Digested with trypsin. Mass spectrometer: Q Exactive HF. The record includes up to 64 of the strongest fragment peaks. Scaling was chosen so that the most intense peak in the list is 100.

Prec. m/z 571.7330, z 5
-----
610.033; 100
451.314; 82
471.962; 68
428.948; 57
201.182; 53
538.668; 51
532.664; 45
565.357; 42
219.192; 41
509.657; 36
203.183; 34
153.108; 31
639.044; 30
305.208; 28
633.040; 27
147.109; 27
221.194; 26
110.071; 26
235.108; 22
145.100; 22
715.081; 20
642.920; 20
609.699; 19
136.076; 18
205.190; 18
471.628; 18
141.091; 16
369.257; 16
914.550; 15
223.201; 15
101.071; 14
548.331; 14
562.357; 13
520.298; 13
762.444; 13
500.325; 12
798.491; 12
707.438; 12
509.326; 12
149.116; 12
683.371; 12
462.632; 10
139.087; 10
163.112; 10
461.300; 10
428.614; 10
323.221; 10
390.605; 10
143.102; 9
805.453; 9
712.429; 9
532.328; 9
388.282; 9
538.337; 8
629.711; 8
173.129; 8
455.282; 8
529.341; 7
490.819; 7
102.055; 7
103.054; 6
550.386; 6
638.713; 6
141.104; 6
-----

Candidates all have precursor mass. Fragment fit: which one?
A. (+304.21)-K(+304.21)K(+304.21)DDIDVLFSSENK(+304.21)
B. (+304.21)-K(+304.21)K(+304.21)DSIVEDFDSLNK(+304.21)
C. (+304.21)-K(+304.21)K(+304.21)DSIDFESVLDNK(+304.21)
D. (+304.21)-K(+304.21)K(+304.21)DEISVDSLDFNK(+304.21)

Final answer: D, (+304.21)-K(+304.21)K(+304.21)DEISVDSLDFNK(+304.21). The number of matched b and y ions is 6 for A, 8 for B, 6 for C and 15 for D.

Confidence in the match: 0.99
What each peak is: 451.314 [y1+]; 565.357 [y2+]; 712.429 [y3+]; 369.257 [b1++]; 390.605 [b2+++]; 642.920 [b3++]; 428.948 [b3+++]; 707.438 [b4++]; 471.962 [b4+++]; 509.657 [b5+++]; 538.668 [b6+++]; 914.550 [b8++]; 610.033 [b8+++]; 639.044 [b9+++]; 715.081 [b11+++]; 548.331 [y2-NH3+]; 798.491 [b6-H2O++]; 102.055 [immonium E]; 305.208 [cleaved tag]